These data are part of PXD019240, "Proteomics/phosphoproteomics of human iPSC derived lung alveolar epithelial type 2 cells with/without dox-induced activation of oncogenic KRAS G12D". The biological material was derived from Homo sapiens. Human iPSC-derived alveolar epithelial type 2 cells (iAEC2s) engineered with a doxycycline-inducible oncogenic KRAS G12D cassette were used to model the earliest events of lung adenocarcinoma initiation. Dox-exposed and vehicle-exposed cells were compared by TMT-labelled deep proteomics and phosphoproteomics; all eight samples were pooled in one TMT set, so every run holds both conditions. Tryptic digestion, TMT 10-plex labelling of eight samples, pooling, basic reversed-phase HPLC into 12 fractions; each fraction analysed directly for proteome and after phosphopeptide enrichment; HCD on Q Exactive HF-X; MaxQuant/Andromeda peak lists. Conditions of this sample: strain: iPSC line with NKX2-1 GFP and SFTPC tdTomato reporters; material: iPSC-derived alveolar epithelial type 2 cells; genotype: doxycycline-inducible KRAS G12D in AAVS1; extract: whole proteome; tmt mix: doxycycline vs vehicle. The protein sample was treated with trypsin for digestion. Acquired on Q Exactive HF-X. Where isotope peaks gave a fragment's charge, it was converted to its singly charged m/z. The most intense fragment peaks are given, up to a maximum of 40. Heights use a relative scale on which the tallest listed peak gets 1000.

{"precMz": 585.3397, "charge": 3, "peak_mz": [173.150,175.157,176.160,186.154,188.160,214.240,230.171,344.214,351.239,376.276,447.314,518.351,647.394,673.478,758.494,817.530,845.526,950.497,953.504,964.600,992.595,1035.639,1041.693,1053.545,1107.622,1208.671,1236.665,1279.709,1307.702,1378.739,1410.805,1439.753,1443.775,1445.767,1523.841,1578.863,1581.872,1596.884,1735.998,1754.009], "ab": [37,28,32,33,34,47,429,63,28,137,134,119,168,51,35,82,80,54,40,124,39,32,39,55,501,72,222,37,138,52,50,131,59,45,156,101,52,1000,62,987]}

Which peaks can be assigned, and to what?
m/z 376.276: y1+
m/z 447.314: y2+
m/z 518.351: y3+
m/z 647.394: y4+
m/z 1053.545: y8+
m/z 1410.805: y9+
m/z 344.214: b1+
m/z 351.239: b2++
m/z 758.494: b3+
m/z 845.526: b4+
m/z 992.595: b5+
m/z 1107.622: b6+
m/z 1236.665: b7+
m/z 1307.702: b8+
m/z 1378.739: b9+
m/z 673.478: a2+
m/z 817.530: a4+
m/z 964.600: a5+
m/z 1208.671: a7+
m/z 1279.709: a8+
m/z 1754.009: precursor+
m/z 230.171: whole tag

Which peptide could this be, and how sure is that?
[+229.1629]-NK[+229.1629]GSFDEAAK[+229.1629]
Confidence in the match: confident

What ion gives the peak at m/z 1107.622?
mz=1107.622; ion=b6+; description=the first 6 residues (NKGSFD), charge 1+

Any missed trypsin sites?
Yes, 1; the enzyme did not cut after K2.

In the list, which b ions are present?
b1, b2, b3, b4, b5, b6, b7, b8 and b9.